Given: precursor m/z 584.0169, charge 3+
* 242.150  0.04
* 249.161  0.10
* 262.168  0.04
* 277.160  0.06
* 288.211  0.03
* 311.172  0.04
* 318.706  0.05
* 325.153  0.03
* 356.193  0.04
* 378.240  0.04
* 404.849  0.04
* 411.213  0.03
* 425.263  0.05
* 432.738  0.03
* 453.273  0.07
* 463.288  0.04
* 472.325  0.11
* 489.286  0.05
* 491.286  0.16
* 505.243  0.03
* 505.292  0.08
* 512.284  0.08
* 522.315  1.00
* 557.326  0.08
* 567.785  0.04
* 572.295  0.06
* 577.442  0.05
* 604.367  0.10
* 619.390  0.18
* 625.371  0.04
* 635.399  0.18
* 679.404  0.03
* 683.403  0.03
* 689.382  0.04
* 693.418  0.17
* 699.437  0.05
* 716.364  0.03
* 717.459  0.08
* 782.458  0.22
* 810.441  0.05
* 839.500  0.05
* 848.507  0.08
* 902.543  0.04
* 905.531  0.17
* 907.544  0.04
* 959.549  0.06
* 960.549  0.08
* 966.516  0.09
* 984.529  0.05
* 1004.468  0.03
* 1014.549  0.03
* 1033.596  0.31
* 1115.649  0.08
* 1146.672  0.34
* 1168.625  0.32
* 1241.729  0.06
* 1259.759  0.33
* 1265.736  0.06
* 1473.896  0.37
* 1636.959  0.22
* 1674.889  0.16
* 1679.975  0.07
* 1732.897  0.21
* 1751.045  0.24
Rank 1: LYK(+86.04)ILQGGVGIPHIR
Confidence: 80%
Alternatives: nothing close
Matched peaks:
mz,ion
242.150,int LQ
249.161,a2
277.160,b2
356.193,int LQGG
425.263,y3
453.273,y9(2+)
463.288,a3
491.286,b3
505.292,y4-NH3
522.315,y4
604.367,b4
635.399,y5
699.437,b5-H2O
717.459,b5
848.507,y8
902.543,b7
905.531,y9
959.549,b8
1033.596,y10
1115.649,b10
1146.672,y11
1259.759,y12
1473.896,y13
1636.959,y14

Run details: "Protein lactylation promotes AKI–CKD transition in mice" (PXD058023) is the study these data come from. Biological source: Mus musculus. Experimental condition: material: kidney. Proteins were subjected to digestion with trypsin. Mass spectrometer: timsTOF Pro. These are deconvoluted peaks, so an ion of higher charge, the precursor included, can appear at its 1+ m/z.